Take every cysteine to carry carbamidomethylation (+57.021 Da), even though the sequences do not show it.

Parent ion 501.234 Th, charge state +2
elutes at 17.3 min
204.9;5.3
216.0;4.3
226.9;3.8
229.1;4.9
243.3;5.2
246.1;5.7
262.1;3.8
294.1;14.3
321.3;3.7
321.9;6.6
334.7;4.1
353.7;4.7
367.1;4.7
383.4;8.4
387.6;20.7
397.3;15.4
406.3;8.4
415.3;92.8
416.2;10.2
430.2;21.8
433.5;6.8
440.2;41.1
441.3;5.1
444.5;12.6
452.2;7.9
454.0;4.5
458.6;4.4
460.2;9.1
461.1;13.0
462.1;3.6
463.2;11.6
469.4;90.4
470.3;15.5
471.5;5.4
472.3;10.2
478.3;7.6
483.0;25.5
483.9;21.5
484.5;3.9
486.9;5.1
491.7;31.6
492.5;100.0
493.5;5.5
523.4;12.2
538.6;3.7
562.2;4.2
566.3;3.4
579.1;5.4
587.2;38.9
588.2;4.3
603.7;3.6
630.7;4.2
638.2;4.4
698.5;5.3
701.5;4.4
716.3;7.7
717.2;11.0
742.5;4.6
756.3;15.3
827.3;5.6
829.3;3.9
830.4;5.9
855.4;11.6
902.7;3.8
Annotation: [(492.5, "precursor-18(2+)"), (415.3, "b4 or y7(2+)"), (440.2, "y4"), (587.2, "y5"), (397.3, "b4-18"), (756.3, "b7"), (294.1, "y5(2+)"), (406.3, "y7-18(2+)"), (383.4, "y3"), (716.3, "y6"), (246.1, "y2"), (827.3, "b8"), (441.3, "y4 13C"), (229.1, "y2-17"), (588.2, "y5 13C"), (562.2, "b5"), (829.3, "y7")]
Candidates, best first:
  GDLEM[Oxidation]GHAR (confident)
Modified residues: oxidation on M5
Bond coverage: 7 of 8

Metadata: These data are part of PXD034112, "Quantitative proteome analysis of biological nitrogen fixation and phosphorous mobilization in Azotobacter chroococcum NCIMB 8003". Sample details: organism: Azotobacter chroococcum; strain: NCIMB 8003; material: cells. The proteins had been digested by trypsin. Precursors were fragmented using CID; instrument: Orbitrap Fusion. Fragment masses are of low resolution, good to about 0.5 m/z.